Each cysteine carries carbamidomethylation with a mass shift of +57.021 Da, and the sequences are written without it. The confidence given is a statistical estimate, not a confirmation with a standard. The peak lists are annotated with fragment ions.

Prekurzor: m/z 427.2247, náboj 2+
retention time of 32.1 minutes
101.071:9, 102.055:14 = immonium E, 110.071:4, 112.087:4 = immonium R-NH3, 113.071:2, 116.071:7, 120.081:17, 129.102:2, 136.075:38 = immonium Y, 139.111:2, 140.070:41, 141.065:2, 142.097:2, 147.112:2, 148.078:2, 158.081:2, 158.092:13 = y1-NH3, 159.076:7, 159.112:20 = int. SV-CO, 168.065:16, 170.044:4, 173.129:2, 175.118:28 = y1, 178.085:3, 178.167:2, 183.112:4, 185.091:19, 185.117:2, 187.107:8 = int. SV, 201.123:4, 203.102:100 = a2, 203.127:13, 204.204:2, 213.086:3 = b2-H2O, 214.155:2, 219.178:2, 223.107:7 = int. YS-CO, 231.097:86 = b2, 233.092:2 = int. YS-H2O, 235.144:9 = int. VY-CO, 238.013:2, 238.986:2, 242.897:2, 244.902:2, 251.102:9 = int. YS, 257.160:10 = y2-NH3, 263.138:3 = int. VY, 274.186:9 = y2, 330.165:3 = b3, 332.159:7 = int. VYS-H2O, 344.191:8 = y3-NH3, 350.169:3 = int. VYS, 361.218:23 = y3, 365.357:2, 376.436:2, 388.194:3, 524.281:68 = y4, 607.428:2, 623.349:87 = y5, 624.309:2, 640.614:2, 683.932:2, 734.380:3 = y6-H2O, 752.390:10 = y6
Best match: TEVYSVR
Estimated confidence: 99%
Chemical formula: C37H60N10O13; Theoretical neutral mass: 852.4341 Da; Precursor error: +0.8 ppm; Share of listed intensity explained: 74%; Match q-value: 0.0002; From protein: Major antigen (Bma-lfi-1.2, A0A4E9EQ38); Species: Brugia malayi; Measured neutral mass: 852.435 Da; Order not shown by the fragments: none

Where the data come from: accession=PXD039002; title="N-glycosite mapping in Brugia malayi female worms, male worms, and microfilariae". Biological source: Brugia malayi. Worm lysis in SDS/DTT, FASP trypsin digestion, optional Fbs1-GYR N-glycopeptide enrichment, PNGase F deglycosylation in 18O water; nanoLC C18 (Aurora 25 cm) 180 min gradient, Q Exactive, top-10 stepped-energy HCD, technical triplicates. Sample conditions: material: whole worms; time: adult female; treatment: PNGase F deglycosylation in 18O water; extract: total tryptic peptides (no enrichment). Protein digestion was performed with trypsin. Peptides were fragmented with HCD and the spectra were recorded on Q Exactive.